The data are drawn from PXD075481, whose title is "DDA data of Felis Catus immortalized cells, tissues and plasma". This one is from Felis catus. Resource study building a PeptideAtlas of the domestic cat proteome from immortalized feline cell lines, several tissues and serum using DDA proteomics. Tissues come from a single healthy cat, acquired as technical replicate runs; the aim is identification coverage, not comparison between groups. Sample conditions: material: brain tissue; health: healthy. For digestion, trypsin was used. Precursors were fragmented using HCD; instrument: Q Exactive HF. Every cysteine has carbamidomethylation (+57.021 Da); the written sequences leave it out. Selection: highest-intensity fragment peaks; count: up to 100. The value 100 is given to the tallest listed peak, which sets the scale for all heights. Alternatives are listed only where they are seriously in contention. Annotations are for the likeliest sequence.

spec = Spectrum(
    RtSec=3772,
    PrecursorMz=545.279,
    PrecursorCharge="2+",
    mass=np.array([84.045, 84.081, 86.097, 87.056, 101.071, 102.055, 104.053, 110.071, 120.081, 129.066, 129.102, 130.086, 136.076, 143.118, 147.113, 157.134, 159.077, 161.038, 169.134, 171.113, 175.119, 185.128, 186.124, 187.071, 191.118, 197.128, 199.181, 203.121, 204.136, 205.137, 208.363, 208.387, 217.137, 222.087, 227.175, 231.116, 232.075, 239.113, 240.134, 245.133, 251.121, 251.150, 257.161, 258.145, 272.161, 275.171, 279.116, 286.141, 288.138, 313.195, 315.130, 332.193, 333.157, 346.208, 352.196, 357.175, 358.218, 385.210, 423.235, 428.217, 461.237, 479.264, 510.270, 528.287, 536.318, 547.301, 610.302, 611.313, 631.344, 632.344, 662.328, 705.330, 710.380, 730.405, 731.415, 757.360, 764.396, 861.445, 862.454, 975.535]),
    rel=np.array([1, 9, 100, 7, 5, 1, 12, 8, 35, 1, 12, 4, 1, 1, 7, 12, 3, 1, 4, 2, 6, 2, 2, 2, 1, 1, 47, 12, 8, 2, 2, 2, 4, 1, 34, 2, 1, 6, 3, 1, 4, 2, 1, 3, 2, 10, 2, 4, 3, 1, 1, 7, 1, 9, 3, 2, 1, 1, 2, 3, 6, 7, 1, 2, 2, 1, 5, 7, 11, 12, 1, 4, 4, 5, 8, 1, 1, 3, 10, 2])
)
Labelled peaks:
Imm-E-H2O	84.045
Imm-K-NH3	84.081
Imm-Q	101.071
Imm-E	102.055
Imm-F	120.081
y1-H2O	129.102
y1-NH3	130.086
y1	147.113
y2-H2O	186.124
y2	204.136
y2 isotope	205.137
a3	258.145
b3	286.141
y3	332.193
b4	385.210
y4	479.264
b6	611.313
Call: SPTVPEFQGK, probability 80%